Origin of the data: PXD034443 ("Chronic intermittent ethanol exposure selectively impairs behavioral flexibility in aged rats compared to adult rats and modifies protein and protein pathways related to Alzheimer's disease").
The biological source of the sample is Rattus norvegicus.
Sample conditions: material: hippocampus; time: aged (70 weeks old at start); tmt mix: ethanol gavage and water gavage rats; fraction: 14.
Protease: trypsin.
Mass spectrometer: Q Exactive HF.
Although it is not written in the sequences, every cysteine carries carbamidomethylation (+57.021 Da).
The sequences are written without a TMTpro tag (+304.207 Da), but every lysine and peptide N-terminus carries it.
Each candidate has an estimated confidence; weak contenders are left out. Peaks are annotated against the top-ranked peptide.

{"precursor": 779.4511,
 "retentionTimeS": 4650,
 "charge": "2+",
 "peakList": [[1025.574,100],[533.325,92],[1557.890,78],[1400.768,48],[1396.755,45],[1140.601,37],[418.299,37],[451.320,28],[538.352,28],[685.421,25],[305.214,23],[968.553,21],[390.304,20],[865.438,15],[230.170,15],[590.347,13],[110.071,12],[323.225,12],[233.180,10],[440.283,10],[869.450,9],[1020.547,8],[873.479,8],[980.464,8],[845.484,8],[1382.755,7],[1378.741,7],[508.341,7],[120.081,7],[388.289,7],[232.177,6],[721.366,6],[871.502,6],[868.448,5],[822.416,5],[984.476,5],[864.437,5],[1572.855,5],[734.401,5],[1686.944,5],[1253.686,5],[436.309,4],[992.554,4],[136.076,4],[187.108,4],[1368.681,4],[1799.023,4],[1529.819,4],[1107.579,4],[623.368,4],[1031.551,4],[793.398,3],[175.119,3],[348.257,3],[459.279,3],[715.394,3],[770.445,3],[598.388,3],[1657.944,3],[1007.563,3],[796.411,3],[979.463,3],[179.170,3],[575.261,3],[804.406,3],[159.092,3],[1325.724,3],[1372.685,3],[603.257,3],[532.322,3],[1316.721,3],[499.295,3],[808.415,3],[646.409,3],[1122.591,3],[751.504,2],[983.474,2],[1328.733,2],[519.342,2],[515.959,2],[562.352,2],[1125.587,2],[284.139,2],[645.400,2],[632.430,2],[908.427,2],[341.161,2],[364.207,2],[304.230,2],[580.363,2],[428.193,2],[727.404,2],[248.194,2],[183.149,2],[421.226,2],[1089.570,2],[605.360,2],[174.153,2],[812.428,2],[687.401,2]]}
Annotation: 451.320 y1; 538.352 y2; 685.421 y3; 871.502 y4; 968.553 y5; 1025.574 y6; 1140.601 y7; 418.299 b1; 533.325 b2; 590.347 b3; 687.401 b4; 873.479 b5; 1020.547 b6; 1107.579 b7; 1007.563 y6-H2O; 1122.591 y7-H2O; 1089.570 b7-H2O; 390.304 a1; 562.352 a3; 845.484 a5; 992.554 a6; 770.445 parent-H2O++; 1557.890 parent; 284.139 internal PW; 341.161 internal GPW; 120.081 immonium F; 159.092 immonium W; 305.214 intact tag
Candidate sequences:
  IN[Deamidated]GPWFSK (confidence 0.99)
Mods: deamidation on N2
Theoretical neutral mass: 1556.8848 Da
Precursor error: +1.8 ppm
Explained intensity: 59%
Cleavages seen: 7 of 7
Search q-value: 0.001
Precursor neutral mass: 1556.888 Da
Stretches of unproven order: none